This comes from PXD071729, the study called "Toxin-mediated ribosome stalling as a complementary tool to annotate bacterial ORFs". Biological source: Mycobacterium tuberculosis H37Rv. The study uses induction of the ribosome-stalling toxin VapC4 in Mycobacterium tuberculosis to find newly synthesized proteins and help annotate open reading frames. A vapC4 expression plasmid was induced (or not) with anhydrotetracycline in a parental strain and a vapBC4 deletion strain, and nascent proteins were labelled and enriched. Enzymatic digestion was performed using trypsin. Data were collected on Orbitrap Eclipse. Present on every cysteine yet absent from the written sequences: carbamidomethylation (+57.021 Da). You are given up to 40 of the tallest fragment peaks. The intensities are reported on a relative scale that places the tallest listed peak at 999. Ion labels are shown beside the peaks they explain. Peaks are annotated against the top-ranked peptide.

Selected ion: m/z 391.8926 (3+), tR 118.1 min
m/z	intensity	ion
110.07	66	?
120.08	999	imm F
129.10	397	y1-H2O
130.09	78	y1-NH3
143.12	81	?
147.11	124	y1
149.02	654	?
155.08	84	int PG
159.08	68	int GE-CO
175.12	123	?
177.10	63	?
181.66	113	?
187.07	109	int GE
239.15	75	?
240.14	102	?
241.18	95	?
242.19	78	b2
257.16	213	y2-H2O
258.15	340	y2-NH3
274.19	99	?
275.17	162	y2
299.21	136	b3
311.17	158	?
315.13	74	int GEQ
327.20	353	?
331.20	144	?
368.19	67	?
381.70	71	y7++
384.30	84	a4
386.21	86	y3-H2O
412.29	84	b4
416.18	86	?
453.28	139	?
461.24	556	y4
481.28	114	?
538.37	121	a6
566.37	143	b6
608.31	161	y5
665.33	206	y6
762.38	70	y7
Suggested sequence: LKGLPGFGEQK [very strong, 99%]
Modifications: none
Mass error: +0.5 ppm
Bonds covered: 8 of 10
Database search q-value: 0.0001
Residues the ladder does not order: L1-K2, G8-E9